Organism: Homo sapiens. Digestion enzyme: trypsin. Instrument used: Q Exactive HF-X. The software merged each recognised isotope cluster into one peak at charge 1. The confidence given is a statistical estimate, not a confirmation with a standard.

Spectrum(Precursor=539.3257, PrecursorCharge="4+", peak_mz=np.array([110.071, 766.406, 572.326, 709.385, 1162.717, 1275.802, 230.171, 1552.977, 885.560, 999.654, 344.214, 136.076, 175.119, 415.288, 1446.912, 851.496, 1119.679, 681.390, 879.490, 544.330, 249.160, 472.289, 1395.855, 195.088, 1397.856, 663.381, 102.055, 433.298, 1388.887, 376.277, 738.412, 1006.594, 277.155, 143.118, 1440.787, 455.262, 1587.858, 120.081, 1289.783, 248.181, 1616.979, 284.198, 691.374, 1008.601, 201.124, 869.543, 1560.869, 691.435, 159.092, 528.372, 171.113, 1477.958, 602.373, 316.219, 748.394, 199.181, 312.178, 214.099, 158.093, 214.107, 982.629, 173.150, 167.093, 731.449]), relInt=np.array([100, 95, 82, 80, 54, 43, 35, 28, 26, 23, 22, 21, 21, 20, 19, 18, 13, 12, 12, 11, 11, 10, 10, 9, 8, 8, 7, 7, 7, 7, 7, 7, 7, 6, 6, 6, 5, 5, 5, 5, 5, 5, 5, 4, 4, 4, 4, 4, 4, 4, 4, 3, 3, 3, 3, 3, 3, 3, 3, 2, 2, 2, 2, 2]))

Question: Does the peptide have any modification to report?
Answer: Yes, the peptide is modified: a TMT 6/10/11-plex tag on the N-terminus and a TMT 6/10/11-plex tag on K11.

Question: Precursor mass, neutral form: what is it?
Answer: 2153.274 Da = 4 × (m/z − 1.00728).

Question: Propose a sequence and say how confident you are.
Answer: (+229.16)-NVEHGIIYIGK(+229.16)PSLR
Confidence: high
Alternatives: none

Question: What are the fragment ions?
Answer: 102.055 -> immonium E, 110.071 -> immonium H, 136.076 -> immonium Y, 143.118 -> int(GI-CO), 158.093 -> y1-NH3, 167.093 -> int(HG-CO), 171.113 -> int(GI), 175.119 -> y1, 195.088 -> int(HG), 201.124 -> int(SL), 230.171 -> tag ion, 249.160 -> int(IY-CO), 277.155 -> int(IY), 284.198 -> int(GII), 316.219 -> a1, 344.214 -> b1, 415.288 -> a2, 455.262 -> y4-NH3, 472.289 -> y4, 528.372 -> int(IGK(+229.16)), 544.330 -> a3, 572.326 -> b3, 663.381 -> b10++, 681.390 -> a4, 691.374 -> b4-H2O, 691.435 -> int(YIGK(+229.16)), 709.385 -> b4, 738.412 -> a5, 748.394 -> b5-H2O, 766.406 -> b5, 851.496 -> a6, 869.543 -> y6-NH3, 879.490 -> b6, 982.629 -> y7-NH3, 999.654 -> y7, 1162.717 -> y8, 1275.802 -> y9, 1388.887 -> y10

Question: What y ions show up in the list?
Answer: y1, y4, y7, y8, y9 and y10.